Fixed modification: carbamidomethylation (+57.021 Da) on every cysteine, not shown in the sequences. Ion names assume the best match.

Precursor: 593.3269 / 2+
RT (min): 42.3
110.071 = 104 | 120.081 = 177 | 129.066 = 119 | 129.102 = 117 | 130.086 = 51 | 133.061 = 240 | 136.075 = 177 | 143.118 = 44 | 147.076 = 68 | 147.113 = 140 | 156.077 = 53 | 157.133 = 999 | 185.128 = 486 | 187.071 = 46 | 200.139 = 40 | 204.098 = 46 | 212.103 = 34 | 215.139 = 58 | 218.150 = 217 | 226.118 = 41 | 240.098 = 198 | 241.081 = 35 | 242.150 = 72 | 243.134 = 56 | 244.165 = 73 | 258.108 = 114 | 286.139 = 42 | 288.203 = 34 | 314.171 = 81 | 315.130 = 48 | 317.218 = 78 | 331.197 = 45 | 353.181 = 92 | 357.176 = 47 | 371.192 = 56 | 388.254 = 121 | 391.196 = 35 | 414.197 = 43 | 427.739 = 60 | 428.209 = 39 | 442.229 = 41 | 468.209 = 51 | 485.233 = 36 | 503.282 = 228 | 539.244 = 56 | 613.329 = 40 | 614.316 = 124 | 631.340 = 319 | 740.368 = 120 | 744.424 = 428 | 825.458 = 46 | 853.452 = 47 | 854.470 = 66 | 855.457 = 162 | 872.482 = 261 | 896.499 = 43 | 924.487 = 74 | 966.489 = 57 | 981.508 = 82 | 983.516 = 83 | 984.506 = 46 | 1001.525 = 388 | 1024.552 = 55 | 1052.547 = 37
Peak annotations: 129.102 [y1-H2O+] | 130.086 [y1-NH3+] | 147.113 [y1+] | 157.133 [a2+] | 185.128 [b2+] | 187.071 [int(DA)] | 200.139 [y2-H2O+] | 215.139 [int(LE-CO)] | 218.150 [y2+] | 240.098 [int(EQ-H2O)] | 242.150 [int(QL)] | 243.134 [int(LE)] | 258.108 [int(EQ)] | 286.139 [int(DAV)] | 314.171 [b3+] | 315.130 [int(QDA)] | 317.218 [y3+] | 353.181 [int(LEQ-H2O)] | 357.176 [int(LQD)] | 371.192 [int(LEQ)] | 388.254 [y4+] | 414.197 [int(QDAV)] | 427.739 [y8-H2O++] | 442.229 [b4+] | 485.233 [int(QLQD)] | 503.282 [y5+] | 613.329 [y6-H2O+] | 614.316 [y6-NH3+] | 631.340 [y6+] | 744.424 [y7+] | 854.470 [y8-H2O+] | 855.457 [y8-NH3+] | 872.482 [y8+] | 983.516 [y9-H2O+] | 984.506 [y9-NH3+] | 1001.525 [y9+]
Interpretation: ALEQLQDAVAK
Probability correct: 0.99
Modifications: none; Mass error: -0.7 ppm; Share of listed intensity explained: 73%; Observed mass: 1184.639 Da; Stretches of unproven order: A1-L2

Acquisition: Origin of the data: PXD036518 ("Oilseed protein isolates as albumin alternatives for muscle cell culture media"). The proteins were cleaved with trypsin. Acquired on Orbitrap Exploris 480 with HCD.